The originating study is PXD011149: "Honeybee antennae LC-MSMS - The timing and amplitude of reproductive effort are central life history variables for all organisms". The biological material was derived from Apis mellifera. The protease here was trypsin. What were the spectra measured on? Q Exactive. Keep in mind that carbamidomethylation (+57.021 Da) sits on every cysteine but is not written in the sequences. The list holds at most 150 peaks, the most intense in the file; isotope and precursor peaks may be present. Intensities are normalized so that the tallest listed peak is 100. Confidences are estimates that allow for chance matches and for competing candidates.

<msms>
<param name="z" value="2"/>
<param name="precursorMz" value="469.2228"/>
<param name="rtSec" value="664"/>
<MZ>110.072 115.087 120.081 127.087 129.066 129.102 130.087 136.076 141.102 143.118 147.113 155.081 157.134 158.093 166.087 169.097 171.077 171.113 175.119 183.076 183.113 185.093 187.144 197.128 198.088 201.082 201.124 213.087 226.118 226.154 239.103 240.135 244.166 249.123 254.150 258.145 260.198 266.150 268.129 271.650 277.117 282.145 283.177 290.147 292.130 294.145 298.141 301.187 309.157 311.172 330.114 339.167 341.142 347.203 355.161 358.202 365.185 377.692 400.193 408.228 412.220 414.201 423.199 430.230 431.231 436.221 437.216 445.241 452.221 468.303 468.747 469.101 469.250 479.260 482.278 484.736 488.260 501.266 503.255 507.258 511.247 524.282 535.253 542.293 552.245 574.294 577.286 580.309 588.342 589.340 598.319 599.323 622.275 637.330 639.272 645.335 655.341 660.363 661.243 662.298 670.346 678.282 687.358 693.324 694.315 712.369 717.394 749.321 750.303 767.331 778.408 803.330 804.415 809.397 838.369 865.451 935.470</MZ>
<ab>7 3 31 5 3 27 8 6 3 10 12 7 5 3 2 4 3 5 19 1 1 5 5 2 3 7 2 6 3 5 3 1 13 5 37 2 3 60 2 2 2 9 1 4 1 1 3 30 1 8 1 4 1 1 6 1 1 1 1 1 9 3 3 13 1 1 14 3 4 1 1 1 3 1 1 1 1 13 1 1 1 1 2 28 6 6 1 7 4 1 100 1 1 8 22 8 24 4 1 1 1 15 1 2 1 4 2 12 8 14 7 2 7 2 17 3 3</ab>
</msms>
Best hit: VAQSDFDR, high
Modified residues: none; Theoretical neutral mass: 936.4301 Da; Bonds covered: 7 of 7; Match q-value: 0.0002; Species: Apis mellifera; Residues whose order the peaks leave open: none
Fragment assignments:
ion	m/z
imm F	120.081
a2	143.118
y1-NH3	158.093
b2	171.113
y1	175.119
b3-NH3	282.145
y2	290.147
y3	437.216
y4	552.245
y5	639.272
y6-H2O	749.321
y6-NH3	750.303
y6	767.331
y7	838.369